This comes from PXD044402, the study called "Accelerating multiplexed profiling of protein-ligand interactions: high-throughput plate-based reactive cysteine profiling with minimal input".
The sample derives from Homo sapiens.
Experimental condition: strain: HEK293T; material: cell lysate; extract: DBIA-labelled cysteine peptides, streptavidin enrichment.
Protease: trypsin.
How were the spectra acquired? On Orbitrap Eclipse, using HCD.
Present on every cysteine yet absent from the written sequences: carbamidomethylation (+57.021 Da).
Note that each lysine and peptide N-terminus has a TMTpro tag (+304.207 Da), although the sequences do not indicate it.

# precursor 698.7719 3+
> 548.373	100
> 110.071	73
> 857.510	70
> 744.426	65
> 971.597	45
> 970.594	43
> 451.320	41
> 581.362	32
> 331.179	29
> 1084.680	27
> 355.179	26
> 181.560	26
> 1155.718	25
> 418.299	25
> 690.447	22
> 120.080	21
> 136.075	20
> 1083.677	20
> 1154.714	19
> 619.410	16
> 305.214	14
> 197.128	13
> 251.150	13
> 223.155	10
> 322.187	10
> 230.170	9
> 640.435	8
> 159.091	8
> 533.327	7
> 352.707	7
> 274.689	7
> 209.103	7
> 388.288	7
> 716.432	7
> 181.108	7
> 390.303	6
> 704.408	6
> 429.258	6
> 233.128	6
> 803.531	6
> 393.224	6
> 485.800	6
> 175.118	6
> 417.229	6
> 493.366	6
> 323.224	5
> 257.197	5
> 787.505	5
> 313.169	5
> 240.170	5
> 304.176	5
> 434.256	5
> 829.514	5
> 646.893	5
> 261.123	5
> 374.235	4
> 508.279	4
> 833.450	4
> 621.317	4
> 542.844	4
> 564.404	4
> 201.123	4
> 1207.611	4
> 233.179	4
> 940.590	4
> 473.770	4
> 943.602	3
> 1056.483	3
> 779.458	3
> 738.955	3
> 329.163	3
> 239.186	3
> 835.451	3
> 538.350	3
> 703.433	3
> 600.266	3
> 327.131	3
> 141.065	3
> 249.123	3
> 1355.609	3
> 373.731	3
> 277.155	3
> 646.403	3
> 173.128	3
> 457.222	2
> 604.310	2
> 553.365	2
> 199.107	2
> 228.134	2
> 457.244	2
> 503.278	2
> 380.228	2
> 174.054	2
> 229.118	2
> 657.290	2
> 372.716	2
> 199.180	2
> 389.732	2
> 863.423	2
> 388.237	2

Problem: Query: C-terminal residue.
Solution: K (lysine).

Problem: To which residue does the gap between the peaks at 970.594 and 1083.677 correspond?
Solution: The observed gap, 113.083, agrees with the residue mass of leucine or isoleucine (L/I), 113.084.

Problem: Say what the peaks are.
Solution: y2+ 548.373 | imm. H 110.071 | b4+ 857.510 | b3+ 744.426 | b5+ 13C 971.597 | b5+ 970.594 | y1+ 451.320 | b2+ 581.362 | b7+ 13C 1155.718 | b1+ 418.299 | y4+ 690.447 | imm. Y 136.075 | b6+ 1083.677 | b7+ 1154.714 | y3+ 619.410 | tag ion 305.214 | internal HL 251.150 | internal HL-CO 223.155 | internal LAH 322.187 | y2++ 274.689 | internal AH 209.103 | a3+ 716.432 | internal AH-CO 181.108 | a1+ 390.303 | y5+ 803.531 | internal AHLA 393.224 | a4+ 829.514 | y6+ 940.590 | internal YY 327.131 | internal YI 277.155 | a2+ 553.365

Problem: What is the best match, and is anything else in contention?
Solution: LYYILLAHLAAPK (99%)

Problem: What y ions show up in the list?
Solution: y1, y2, y3, y4, y5 and y6.